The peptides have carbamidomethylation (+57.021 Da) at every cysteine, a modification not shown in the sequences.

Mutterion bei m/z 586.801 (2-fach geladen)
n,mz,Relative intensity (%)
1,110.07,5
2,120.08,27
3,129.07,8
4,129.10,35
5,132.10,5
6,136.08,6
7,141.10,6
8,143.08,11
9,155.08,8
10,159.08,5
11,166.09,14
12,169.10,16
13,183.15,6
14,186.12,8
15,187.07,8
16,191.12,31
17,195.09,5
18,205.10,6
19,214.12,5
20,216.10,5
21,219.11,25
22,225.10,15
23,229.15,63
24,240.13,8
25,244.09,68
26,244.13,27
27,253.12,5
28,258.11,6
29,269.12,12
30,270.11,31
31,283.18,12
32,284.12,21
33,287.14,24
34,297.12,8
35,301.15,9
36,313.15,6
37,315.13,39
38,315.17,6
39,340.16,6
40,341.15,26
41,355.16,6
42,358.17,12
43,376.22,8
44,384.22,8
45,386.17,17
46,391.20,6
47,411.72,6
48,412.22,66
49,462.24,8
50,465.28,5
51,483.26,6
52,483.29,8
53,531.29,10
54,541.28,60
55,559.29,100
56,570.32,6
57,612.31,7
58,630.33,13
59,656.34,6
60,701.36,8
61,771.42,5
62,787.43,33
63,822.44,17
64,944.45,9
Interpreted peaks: 120.08 is imm. F; 129.07 is b2; 132.10 is y1; 216.10 is a3; 229.15 is y2; 240.13 is int AAP; 244.09 is b3; 258.11 is int DAA; 284.12 is int PAD; 287.14 is a4; 297.12 is b4-H2O; 315.13 is b4; 315.17 is int ADK; 355.16 is int DAAP; 358.17 is a5; 376.22 is y3; 386.17 is b5; 391.20 is int DKF; 412.22 is int PADK; 462.24 is int ADKF; 559.29 is int PADKF; 656.34 is int PADKFP; 787.43 is y7; 944.45 is b10
Hits:
- AGDAAPADKFPL (0.99)
Elemental formula: C53H81N13O17 | Monoisotopic mass: 1171.5873 Da | Organism: Caenorhabditis elegans | Precursor neutral mass: 1171.587 Da

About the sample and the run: Material from Caenorhabditis elegans was analysed. Sample details: strain: syp-4::ha(ie29); gfp::cosa-1(meIs8); genotype: HA-tagged SYP-4, GFP-tagged COSA-1; material: meiotic nuclei from germline; time: young adult (48 hours after L1); medium: peptone-enriched nematode growth medium with E. coli OP50; treatment: bait: anti-HA antibody (SYP-4::HA); extract: anti-HA immunoprecipitation, in-gel digestion. The protease used was chymotrypsin.